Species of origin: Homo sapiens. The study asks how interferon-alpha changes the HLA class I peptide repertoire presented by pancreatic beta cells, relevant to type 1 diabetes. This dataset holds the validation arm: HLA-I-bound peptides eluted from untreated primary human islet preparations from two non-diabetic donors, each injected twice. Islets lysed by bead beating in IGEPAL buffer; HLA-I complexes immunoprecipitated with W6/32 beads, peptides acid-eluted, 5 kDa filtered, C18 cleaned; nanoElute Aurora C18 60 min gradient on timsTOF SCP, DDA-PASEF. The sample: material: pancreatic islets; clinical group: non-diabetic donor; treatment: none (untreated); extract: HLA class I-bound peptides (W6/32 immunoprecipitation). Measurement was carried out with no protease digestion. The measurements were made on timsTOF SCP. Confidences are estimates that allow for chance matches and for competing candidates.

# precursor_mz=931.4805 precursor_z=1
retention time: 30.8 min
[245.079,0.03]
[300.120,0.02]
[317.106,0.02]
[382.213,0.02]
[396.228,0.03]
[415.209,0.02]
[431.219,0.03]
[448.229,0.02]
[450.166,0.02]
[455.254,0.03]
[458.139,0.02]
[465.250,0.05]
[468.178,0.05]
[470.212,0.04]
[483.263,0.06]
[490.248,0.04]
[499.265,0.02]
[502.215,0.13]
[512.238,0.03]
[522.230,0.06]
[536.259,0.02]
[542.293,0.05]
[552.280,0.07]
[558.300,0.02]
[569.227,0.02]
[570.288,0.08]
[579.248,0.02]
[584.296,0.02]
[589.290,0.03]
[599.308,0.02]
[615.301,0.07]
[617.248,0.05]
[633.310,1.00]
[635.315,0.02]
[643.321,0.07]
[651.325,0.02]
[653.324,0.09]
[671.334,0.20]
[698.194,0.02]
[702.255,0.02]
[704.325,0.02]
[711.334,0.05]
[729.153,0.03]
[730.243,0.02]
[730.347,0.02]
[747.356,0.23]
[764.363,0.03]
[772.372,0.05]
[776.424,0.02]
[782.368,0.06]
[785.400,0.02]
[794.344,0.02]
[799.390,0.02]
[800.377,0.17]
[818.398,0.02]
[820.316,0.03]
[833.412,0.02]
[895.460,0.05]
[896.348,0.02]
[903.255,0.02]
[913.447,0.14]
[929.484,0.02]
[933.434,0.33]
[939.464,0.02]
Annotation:
* 536.259 = y5
* 633.310 = y6
* 747.356 = y7
* 818.398 = y8
* 396.228 = b4
* 483.263 = b5
* 570.288 = b6
* 671.334 = b7
* 800.377 = b8
* 431.219 = y4-H2O
* 615.301 = y6-H2O
* 730.347 = y7-NH3
* 465.250 = b5-H2O
* 552.280 = b6-H2O
* 653.324 = b7-H2O
* 782.368 = b8-H2O
* 542.293 = a6
* 913.447 = prec-H2O
* 502.215 = internal PSSTE
Best candidate: IANPSSTEI
Confidence: 99%
PTMs: none | Formula: C39H66N10O16 | Calculated monoisotopic mass: 930.4658 Da | Mass error: +7.9 ppm | Bond coverage: 8 of 8 | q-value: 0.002 | From protein: Myoneurin (MYNN, Q9NPC7) | Organism: Homo sapiens | Residues whose order the peaks leave open: none